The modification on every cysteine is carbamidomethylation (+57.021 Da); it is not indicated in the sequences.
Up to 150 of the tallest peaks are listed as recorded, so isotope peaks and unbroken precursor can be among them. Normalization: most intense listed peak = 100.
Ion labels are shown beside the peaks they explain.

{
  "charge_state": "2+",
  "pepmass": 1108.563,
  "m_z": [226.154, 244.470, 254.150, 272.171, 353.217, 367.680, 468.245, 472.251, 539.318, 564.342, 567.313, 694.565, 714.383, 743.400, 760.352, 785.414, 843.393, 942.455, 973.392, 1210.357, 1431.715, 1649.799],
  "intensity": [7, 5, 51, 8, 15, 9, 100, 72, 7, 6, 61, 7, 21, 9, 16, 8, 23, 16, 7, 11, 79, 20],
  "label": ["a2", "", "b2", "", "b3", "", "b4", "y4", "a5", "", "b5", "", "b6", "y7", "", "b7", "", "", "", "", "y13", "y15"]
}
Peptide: [+26.0157]-INVDVFAPGEEIYATVPNNK
Match confidence: 40%
Neutral mass: 2215.111 Da

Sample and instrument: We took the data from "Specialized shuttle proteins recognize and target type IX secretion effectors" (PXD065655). Taxon: Flavobacterium johnsoniae. Sample conditions: strain: CJ1827 (streptomycin-resistant derivative of ATCC 17061); material: cell lysate; medium: Casitone Yeast Extract (CYE); extract: anti-GFP co-immunoprecipitation after DSSO cross-linking. Digestion of the proteins employed trypsin. Data acquired on Q Exactive Plus. The software merged each recognised isotope cluster into one peak at charge 1.